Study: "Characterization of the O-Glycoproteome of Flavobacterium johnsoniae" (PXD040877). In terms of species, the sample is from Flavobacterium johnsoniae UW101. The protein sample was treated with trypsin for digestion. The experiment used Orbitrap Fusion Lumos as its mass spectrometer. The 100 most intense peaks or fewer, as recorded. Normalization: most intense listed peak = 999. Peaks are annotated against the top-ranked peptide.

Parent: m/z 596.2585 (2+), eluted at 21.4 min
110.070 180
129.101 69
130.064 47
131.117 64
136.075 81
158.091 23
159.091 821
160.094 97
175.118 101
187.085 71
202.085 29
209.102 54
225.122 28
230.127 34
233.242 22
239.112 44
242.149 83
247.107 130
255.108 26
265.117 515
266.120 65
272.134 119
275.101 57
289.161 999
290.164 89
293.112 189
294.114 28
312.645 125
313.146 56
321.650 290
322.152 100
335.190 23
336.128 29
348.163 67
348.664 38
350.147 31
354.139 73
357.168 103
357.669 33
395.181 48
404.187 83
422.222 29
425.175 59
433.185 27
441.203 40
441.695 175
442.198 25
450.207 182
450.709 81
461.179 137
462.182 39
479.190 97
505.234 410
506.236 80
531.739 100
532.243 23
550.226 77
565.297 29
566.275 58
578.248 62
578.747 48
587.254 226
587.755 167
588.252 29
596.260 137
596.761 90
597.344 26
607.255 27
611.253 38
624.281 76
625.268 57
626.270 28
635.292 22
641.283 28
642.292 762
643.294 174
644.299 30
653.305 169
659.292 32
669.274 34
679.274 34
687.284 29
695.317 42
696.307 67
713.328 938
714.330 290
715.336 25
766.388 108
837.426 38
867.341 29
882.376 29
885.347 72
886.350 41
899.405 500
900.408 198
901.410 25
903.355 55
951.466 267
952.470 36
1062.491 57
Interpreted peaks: H immonium at 110.070, Y immonium at 136.075, y(1)-NH3 at 158.091, W immonium at 159.091, W immonium 13C at 160.094, y(1) at 175.118, internal AH at 209.102, internal HT at 239.112, a(2) at 265.117, a(2) 13C at 266.120, y(2)-NH3 at 272.134, b(2)-H2O at 275.101, y(2) at 289.161, y(2) 13C at 290.164, b(2) at 293.112, b(2) 13C at 294.114, y(5)-H2O²⁺ at 312.645, y(5)-H2O²⁺ 13C at 313.146, y(5)²⁺ at 321.650, internal YW-CO at 322.152, internal HTD-H2O at 336.128, y(6)-H2O²⁺ at 348.163, y(6)-H2O²⁺ 13C at 348.664, internal YW at 350.147, internal HTD at 354.139, y(6)²⁺ at 357.168, y(6)²⁺ 13C at 357.669, internal WAH at 395.181, y(3) at 404.187, internal AHTD at 425.175, y(7)-H2O²⁺ at 441.203, y(7)-NH3²⁺ at 441.695, y(7)-NH3²⁺ 13C at 442.198, y(7)²⁺ at 450.207, y(7)²⁺ 13C at 450.709, b(3)-H2O at 461.179, b(3)-H2O 13C at 462.182, b(3) at 479.190, y(4) at 505.234, y(4) 13C at 506.236, y(8)²⁺ at 531.739, y(8)²⁺ 13C at 532.243, b(4) at 550.226, parent-H2O²⁺ at 587.254, parent-H2O²⁺ 13C at 587.755, parent-H2O²⁺ 13C2 at 588.252, parent²⁺ at 596.260, parent²⁺ 13C at 596.761, y(5)-H2O at 624.281, y(5)-NH3 at 625.268, y(5)-NH3 13C at 626.270, y(5) at 642.292, y(5) 13C at 643.294, y(5) 13C2 at 644.299, a(5) at 659.292, b(5)-H2O at 669.274, b(5) at 687.284, y(6)-H2O at 695.317, y(6)-NH3 at 696.307, y(6) at 713.328, y(6) 13C at 714.330, y(6) 13C2 at 715.336, y(7)-NH3 at 882.376, b(7)-H2O at 885.347, b(7)-H2O 13C at 886.350, y(7) at 899.405, y(7) 13C at 900.408, y(7) 13C2 at 901.410, b(7) at 903.355
What it could be: {"EYWAHTDNR": 0.99}
Modifications: none
Formula: C52H70N16O17
Monoisotopic mass: 1190.5105 Da
Error: -6.7 ppm
Matched intensity: 85%
Cleavages seen: 8 of 8
Source protein: Nuclear transport factor 2 family protein (Fjoh_2964, A5FFN8)
Position in protein: 76-84
Organism: Flavobacterium johnsoniae